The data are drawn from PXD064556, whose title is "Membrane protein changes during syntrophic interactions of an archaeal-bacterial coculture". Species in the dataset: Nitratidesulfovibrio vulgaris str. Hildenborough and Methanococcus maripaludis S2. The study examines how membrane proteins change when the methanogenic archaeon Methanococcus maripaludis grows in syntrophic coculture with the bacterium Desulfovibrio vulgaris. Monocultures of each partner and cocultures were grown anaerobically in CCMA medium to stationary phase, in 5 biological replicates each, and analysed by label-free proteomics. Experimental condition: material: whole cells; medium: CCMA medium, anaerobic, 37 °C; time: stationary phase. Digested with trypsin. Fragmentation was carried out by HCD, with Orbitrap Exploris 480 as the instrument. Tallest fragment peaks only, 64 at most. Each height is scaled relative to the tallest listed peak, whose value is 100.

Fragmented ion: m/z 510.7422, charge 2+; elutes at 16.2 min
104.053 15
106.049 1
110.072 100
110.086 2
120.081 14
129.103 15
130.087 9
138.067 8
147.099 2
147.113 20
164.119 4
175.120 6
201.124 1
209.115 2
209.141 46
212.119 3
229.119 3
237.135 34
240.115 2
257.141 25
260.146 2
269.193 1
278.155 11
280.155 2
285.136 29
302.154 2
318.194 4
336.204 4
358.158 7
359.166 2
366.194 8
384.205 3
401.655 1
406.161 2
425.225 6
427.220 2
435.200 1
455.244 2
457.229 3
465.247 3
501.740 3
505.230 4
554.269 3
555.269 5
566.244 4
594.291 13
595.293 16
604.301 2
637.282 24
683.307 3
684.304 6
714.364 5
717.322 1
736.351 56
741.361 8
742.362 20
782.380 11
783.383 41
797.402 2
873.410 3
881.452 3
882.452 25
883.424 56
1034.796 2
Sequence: HFVAMMER
Assignment confidence: very high
Modified residues: none
Elemental formula: C44H69N13O11S2
Calculated monoisotopic mass: 1019.4681 Da
Mass error: +1.7 ppm
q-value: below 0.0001
Protein: Alcohol dehydrogenase, iron-containing (DVU_0353, Q72F61)
Neutral mass: 1019.470 Da
Order taken from the database: none
Assignments:
104.053 15 immonium M
106.049 1 unknown
110.072 100 immonium H
110.086 2 unknown
120.081 14 immonium F
129.103 15 unknown
130.087 9 unknown
138.067 8 unknown
147.099 2 unknown
147.113 20 unknown
164.119 4 unknown
175.120 6 y1+
201.124 1 unknown
209.115 2 unknown
209.141 46 unknown
212.119 3 unknown
229.119 3 unknown
237.135 34 unknown
240.115 2 unknown
257.141 25 a2+
260.146 2 unknown
269.193 1 unknown
278.155 11 unknown
280.155 2 unknown
285.136 29 b2+
302.154 2 int(VAM)
318.194 4 unknown
336.204 4 unknown
358.158 7 unknown
359.166 2 b6++
366.194 8 b3-H2O+
384.205 3 b3+
401.655 1 unknown
406.161 2 unknown
425.225 6 unknown
427.220 2 unknown
435.200 1 y3+
455.244 2 b4+
457.229 3 unknown
465.247 3 unknown
501.740 3 precursor-H2O++
505.230 4 unknown
554.269 3 unknown
555.269 5 unknown
566.244 4 y4+
594.291 13 unknown
595.293 16 unknown
604.301 2 unknown
637.282 24 y5+
683.307 3 unknown
684.304 6 unknown
714.364 5 unknown
717.322 1 b6+
736.351 56 y6+
741.361 8 unknown
742.362 20 unknown
782.380 11 unknown
783.383 41 unknown
797.402 2 unknown
873.410 3 unknown
881.452 3 unknown
882.452 25 unknown
883.424 56 y7+
1034.796 2 unknown
Further peaks fit a co-eluting peptide: HVVEEFMK (2+, m/z 509.76): 147.11 = y1+, 237.14 = b2+, 278.16 = y2+, 336.20 = b3+, 425.23 = y3+, 465.25 = b4+, 554.27 = y4+, 594.29 = b5+, 683.31 = y5+, 741.36 = b6+, 782.38 = y6+, 881.45 = y7+